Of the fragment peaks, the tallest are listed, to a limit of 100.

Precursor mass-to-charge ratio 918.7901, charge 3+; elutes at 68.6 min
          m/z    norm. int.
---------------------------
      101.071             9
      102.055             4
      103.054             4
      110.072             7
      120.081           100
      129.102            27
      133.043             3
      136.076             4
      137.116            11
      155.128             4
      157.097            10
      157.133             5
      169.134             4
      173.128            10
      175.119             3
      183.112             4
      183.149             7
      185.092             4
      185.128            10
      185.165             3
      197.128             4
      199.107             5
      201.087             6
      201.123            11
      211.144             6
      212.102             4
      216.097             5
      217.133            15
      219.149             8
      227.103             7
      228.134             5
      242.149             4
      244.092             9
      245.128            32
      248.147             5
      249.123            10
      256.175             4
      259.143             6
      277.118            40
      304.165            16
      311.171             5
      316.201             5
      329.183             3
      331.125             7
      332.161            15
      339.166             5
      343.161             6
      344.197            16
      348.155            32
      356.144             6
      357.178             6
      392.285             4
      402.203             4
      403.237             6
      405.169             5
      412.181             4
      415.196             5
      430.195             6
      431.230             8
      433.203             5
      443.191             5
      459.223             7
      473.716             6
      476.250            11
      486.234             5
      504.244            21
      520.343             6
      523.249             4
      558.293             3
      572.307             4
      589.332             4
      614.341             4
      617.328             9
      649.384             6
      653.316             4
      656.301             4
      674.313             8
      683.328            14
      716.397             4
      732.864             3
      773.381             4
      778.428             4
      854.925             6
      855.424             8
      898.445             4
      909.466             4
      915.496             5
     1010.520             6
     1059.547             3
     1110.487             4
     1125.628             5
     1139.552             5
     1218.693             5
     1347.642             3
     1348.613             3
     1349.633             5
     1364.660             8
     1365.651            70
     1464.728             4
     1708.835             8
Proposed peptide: GVFEAIVDQSPFVPEETMEEQK[Label:13C(6)15N(2)]TK[Label:13C(6)15N(2)] 0.99
Elemental formula: C109[13C]12H188N24[15N]4O42S
Theoretical neutral mass: 2753.3441 Da
Error: +1.6 ppm
Matched intensity: 75%
Cleavages seen: 19 of 23
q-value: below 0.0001
From protein: Ribosomal RNA processing protein 1 homolog B (RRP1B, Q14684)
Organism: Homo sapiens
Assigned peaks:
101.071,imm. Q
102.055,imm. E
120.081,imm. F
129.102,a2
137.116,y1-H2O
155.128,y1
157.097,b2
157.133,internal AI-CO
169.134,internal VP-CO
185.092,internal SP
185.128,internal AI
197.128,internal VP
199.107,internal PE-CO
201.087,internal EA
216.097,internal QS
217.133,internal PF-CO
227.103,internal PE
244.092,internal DQ
245.128,internal PF
249.123,internal FE-CO
256.175,y2
277.118,internal FE
304.165,b3
331.125,internal DQS
332.161,internal SPF
343.161,internal VDQ
344.197,internal PFV
348.155,internal FEA
356.144,internal PEE
392.285,y3
415.196,b4-H2O
430.195,internal VDQS
431.230,internal SPFV
433.203,b4
476.250,a5
486.234,b5-H2O
504.244,b5
520.343,y4
589.332,a6
617.328,b6
649.384,y5
683.328,y11^2
716.397,b7
732.864,y12^2
778.428,y6
854.925,y14^2
855.424,y14^2+i
898.445,y15^2
909.466,y7
1010.520,y8
1139.552,y9
1347.642,y11-H2O
1348.613,y11-NH3
1365.651,y11
1464.728,y12
1708.835,y14

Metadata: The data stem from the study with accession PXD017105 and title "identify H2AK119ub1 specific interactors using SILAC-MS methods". The sample was taken from Homo sapiens. Sample conditions: strain: HEK293T; material: nuclear extract pull-down; extract: mononucleosome pull-down, in-gel digest; bait: H2AK119ub1 mononucleosome and unmodified H2A mononucleosome mixed. Proteins were subjected to digestion with trypsin. The instrument was Q Exactive, and the fragmentation method was HCD.